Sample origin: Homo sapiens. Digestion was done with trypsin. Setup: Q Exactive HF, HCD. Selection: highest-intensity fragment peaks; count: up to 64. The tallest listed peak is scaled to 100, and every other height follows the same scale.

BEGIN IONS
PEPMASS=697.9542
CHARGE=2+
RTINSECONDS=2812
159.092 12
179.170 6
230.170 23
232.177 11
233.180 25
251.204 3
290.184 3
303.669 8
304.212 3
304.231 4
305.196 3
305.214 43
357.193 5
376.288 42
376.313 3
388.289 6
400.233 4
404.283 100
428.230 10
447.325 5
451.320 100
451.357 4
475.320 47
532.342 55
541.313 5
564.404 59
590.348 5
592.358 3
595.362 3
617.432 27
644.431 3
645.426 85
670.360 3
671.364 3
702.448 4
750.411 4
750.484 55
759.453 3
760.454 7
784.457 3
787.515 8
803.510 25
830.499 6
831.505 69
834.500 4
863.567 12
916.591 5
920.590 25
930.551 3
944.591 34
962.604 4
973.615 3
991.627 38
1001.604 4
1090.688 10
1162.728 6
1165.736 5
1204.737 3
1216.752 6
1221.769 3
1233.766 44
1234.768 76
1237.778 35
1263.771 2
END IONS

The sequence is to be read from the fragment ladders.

The precursor m/z of 697.9542 at charge 2+ translates to a neutral mass of 1393.894 Da.

The y ions, taken from the C-terminus, build up from water plus a proton (19.018):
y1 451.320: +432.302 = K(+304.21)
y2 564.404: +113.084 = L/I
y3 750.484: +186.080 = W
y4 863.567: +113.083 = L/I
y5 920.590: +57.023 = G
y6 991.627: +71.037 = A
Whole peptide (MH+) minus the last y ion: 403.27 = V with the terminal +304.21

b-ion ladder, read starting at the N-terminus, from a single proton (1.007):
b1 404.283: +403.276 = V with the terminal +304.21
b2 475.320: +71.037 = A
b3 532.342: +57.022 = G
b4 645.426: +113.084 = L/I
b5 831.505: +186.079 = W
b6 944.591: +113.086 = L/I
The last b ion falls 432.30 short of MH+ minus water, which corresponds to K(+304.21)

Record: peptide [TMTpro]-VAGLWIK[TMTpro], matched; mass 1393.894 Da, calculated. The steps do not tell L from I, so the letters chosen there are not shown by the ladders.

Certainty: 0.99
Explained peaks: 159.092: imm(W), 305.214: intact tag, 357.193: int(GLW), 376.288: a1+, 404.283: b1+, 428.230: int(AGLW), 447.325: a2+, 451.320: y1+, 475.320: b2+, 532.342: b3+, 564.404: y2+, 617.432: a4+, 645.426: b4+, 750.484: y3+, 803.510: a5+, 831.505: b5+, 863.567: y4+, 916.591: a6+, 920.590: y5+, 944.591: b6+, 991.627: y6+